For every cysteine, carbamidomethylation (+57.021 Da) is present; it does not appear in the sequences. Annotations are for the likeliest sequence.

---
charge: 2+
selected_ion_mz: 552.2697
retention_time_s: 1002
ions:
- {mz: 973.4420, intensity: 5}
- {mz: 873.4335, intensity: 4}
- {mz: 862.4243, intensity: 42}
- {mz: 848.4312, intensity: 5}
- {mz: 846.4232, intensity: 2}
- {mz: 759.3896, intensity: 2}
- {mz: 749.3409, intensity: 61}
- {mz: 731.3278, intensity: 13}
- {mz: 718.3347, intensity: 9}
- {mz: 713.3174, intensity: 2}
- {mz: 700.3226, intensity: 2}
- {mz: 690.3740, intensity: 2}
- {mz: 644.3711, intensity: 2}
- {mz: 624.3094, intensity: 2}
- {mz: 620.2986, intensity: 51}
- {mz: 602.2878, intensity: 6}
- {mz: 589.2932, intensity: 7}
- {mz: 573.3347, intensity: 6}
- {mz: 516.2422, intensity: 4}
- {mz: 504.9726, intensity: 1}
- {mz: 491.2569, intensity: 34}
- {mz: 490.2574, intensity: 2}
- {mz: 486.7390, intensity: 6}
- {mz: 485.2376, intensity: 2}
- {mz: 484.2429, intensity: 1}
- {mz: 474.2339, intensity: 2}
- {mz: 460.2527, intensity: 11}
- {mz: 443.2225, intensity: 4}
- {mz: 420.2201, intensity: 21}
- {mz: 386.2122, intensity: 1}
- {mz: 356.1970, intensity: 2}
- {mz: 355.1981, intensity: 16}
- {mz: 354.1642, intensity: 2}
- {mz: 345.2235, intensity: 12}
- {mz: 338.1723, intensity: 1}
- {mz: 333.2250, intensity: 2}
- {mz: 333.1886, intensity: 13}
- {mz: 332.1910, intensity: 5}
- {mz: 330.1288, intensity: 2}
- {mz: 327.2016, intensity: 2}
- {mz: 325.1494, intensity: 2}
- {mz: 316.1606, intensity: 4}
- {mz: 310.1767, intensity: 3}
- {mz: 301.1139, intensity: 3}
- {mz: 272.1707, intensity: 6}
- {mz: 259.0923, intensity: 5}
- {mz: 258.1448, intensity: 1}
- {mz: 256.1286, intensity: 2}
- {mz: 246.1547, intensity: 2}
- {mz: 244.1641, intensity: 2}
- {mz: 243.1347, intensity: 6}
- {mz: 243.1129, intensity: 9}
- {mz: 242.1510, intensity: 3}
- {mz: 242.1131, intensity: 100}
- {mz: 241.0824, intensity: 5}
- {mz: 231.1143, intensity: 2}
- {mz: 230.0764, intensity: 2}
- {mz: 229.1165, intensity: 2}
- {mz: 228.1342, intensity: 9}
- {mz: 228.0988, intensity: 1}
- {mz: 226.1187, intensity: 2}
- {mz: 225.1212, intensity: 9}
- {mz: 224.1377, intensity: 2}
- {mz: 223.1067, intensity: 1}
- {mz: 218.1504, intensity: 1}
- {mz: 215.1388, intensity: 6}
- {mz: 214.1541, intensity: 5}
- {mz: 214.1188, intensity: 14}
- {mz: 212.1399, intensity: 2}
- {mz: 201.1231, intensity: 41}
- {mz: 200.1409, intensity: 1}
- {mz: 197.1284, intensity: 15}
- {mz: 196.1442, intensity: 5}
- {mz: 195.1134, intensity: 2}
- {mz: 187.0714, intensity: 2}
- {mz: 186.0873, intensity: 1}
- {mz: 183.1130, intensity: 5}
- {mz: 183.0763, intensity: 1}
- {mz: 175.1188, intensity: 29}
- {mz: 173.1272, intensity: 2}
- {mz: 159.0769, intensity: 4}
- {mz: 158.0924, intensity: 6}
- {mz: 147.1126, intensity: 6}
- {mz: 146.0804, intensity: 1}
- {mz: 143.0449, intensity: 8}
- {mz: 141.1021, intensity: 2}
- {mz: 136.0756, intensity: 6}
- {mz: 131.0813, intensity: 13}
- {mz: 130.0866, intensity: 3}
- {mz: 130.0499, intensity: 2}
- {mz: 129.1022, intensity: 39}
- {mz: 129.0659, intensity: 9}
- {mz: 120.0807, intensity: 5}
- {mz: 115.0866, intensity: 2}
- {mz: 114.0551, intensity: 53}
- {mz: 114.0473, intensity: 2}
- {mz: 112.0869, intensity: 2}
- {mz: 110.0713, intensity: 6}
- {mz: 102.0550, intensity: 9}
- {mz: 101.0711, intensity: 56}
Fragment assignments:
- y1 +R, 175.1188
- y2 +A, 246.1547
- y3 +S, 333.1886
- y4 +S, 420.2201
- y5 +A, 491.2569
- y6 +E, 620.2986
- y7 +E, 749.3409
- y8 +L, 862.4243
- b1 +[Acetyl]-A, 114.0551
- b2 +Q, 242.1131
- b3 +L, 355.1981
- b4 +E, 484.2429
- y1-NH3, 158.0924
- y3-NH3, 316.1606
- y5-NH3, 474.2339
- y6-H2O, 602.2878
- y7-H2O, 731.3278
- y9-H2O++, 486.7390
- b3-NH3, 338.1723
- a2, 214.1188
- a3, 327.2016
- int(AS-CO), 131.0813
- int(AS), 159.0769
- int(QL-CO), 214.1541
- int(LE-CO), 215.1388
- int(LE-H2O), 225.1212
- int(EE-H2O), 241.0824
- int(QL), 242.1510
- int(LE), 243.1347
- int(EE), 259.0923
- int(EEA), 330.1288
- imm(Q), 101.0711
- imm(E), 102.0550
- imm(R-NH3), 112.0869
Peptide call: [Acetyl]-AQLEEASSAR (0.99)
PTMs: acetylation on the N-terminus
Formula: C44H74N14O19
Calculated monoisotopic mass: 1102.5255 Da
Protein match: Alpha-internexin (INA, Q16352)
Taxon: Homo sapiens

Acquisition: Source species: Homo sapiens. Sample conditions: run type: fraction series; material: post-mortem brain tissue; clinical group: dementia; fraction: ERLIC fraction 12. Digested with trypsin. Precursors were fragmented using HCD.